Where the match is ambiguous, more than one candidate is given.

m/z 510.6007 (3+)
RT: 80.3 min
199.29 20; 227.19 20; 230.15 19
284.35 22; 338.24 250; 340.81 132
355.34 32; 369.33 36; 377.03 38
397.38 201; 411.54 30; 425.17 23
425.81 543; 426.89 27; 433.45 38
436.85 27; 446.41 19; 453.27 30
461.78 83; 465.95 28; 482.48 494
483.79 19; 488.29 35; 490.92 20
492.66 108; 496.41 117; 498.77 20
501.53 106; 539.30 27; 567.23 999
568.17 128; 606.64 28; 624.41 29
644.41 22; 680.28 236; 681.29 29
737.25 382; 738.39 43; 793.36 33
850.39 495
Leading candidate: (+229.16)-GS(+79.97)LGILLGGDYR, near certain
Modified residues: a TMT 6/10/11-plex tag on the N-terminus and phosphorylation on S2 | Elemental formula: C62[13C]4H110N16[15N]O22P | Precursor mass error: -3.3 ppm | Share of listed intensity explained: 80% | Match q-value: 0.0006 | From protein: Angiomotin (AMOT, Q4VCS5) | Order not shown by the fragments: G1-I5, L7-G9, Y11-R12
Marked peaks: 227.19 is y3 2+ | 338.24 is y2 | 340.81 is y6 2+ | 397.38 is y7 2+ | 425.81 is b6 2+ | 433.45 is b7-H3PO4 2+ | 453.27 is y3 | 461.78 is b8-H3PO4 2+ | 482.48 is b7 2+ or y9 2+ | 567.23 is y5 or b3 | 680.28 is y6 | 681.29 is y6 isotope | 737.25 is b5 | 738.39 is b5 isotope | 793.36 is y7 | 850.39 is b6

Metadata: organism=Homo sapiens. Recorded for this sample: strain: HEK293T; material: cells; extract: phosphopeptide enrichment (Fe-NTA); fraction: 6. Digestion was done with trypsin. Fragmentation was carried out by CID, with Orbitrap Fusion Lumos as the instrument. Fragments were measured at unit resolution, so match them within 0.5 m/z.